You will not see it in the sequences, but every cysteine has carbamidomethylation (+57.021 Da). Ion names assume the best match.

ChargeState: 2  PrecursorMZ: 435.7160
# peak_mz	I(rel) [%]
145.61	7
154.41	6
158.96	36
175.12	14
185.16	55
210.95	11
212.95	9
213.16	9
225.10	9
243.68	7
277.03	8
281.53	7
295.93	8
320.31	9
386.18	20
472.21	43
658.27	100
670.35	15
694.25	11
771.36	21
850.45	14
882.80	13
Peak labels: 175.12 (y1), 472.21 (y3), 658.27 (y5), 771.36 (y6), 386.18 (y6²⁺), 213.16 (b2), 185.16 (a2)
Ranking:
* VLADHCR | confident, 98%
Modifications: only the fixed ones | Elemental formula: C35H59N13O11S | Calculated monoisotopic mass: 869.4178 Da | Cleavages seen: 4 of 6 | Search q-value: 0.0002 | Measured neutral mass: 869.417 Da

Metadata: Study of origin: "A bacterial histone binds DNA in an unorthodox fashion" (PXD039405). Experimental condition: organism: Bdellovibrio bacteriovorus; material: cells; extract: whole cell extract; method: Q Exactive, HCD, 120 min gradient. Cleaved with trypsin. The fragments were produced by HCD.